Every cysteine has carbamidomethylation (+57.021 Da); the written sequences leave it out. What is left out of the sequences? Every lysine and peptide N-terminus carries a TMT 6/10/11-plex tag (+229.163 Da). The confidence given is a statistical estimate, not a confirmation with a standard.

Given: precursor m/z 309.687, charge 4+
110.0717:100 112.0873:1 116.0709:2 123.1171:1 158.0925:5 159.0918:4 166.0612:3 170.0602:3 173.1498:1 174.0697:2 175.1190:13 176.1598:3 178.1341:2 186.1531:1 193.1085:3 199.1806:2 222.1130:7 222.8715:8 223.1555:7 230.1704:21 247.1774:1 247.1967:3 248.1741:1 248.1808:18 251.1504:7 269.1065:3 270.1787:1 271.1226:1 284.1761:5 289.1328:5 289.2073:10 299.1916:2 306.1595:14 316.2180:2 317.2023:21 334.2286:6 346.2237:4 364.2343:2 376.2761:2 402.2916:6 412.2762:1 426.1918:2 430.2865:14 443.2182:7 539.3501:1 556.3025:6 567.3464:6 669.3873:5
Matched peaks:
y1 +R 175.1190
y2 +M 306.1595
y3 +H 443.2182
y3^2+ 222.1130
y4 +I 556.3025
y5 +L 669.3873
b1 +S 317.2023
b2 +I 430.2865
b3 +H 567.3464
b3^2+ 284.1761
y1-NH3 158.0925
y2-NH3 289.1328
y3-NH3 426.1918
b2-H2O 412.2762
a1 289.2073
a2 402.2916
a3 539.3501
int(IH-CO) 223.1555
int(IH) 251.1504
int(HM) 269.1065
int(IHL) 364.2343
H immonium 110.0717
R-NH3 immonium 112.0873
cleaved tag 230.1704
What it could be:
#1 SIHLIHMR (confidence 99%)
Mods: only the fixed ones
Formula: C52[13C]4H95N16[15N]O12S
Explained intensity: 78%
Bonds covered: 7 of 7
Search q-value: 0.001
Protein: HIG1 domain family member 1A, mitochondrial (Higd1a, Q9JLR9)
Residues: 57-64
Species: Mus musculus
Precursor neutral mass: 1234.719 Da
Residues whose order the peaks leave open: none

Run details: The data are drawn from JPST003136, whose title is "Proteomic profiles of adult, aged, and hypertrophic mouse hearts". The biological source of the sample is Mus musculus. Recorded for this sample: strain: C57BL/6J; material: heart left ventricle. The digest was prepared with trypsin. Fragmentation: HCD; instrument: Q Exactive.